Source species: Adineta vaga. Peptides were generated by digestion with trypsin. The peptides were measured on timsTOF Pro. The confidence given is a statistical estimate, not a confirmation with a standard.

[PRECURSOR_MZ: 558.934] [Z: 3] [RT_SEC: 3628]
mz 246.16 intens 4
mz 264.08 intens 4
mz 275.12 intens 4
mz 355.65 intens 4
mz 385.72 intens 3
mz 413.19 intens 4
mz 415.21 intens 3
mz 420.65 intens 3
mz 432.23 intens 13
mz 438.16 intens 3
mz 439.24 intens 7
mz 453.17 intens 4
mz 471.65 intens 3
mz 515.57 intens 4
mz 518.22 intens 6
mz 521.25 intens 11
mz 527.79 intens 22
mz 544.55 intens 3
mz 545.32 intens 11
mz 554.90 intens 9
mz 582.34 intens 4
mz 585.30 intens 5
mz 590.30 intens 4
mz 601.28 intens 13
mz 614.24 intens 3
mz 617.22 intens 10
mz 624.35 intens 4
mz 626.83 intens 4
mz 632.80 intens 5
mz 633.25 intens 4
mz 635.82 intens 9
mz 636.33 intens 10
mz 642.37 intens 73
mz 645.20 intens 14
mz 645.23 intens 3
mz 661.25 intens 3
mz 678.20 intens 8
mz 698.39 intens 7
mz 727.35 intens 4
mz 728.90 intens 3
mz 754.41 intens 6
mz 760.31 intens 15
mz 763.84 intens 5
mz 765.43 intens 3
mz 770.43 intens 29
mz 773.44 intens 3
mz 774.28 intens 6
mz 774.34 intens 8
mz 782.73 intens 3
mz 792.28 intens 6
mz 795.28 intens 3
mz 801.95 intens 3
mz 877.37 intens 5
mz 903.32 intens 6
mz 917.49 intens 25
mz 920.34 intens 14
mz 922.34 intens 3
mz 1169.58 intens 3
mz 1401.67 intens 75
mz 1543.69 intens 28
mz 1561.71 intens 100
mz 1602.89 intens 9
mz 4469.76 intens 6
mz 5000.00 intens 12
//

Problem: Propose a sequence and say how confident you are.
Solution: IC[Carbamidomethyl]MTDHFQPLWAR (99%)

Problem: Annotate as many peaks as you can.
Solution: y2 = 246.16; y3 = 432.23; y4 = 545.32; y5 = 642.37; y6 = 770.43; y6^2+ = 385.72; y7 = 917.49; y8^2+ = 527.79; y9 = 1169.58; y9^2+ = 585.30; y10^2+ = 635.82; y11 = 1401.67; y12 = 1561.71; y3-NH3 = 415.21; y10-H2O^2+ = 626.83; y12-H2O = 1543.69; internal-HFQ = 413.19; y10^2+ isotope = 636.33

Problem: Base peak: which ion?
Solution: mz=1561.71; ion=y12; description=the last 12 residues (CMTDHFQPLWAR), charge 1+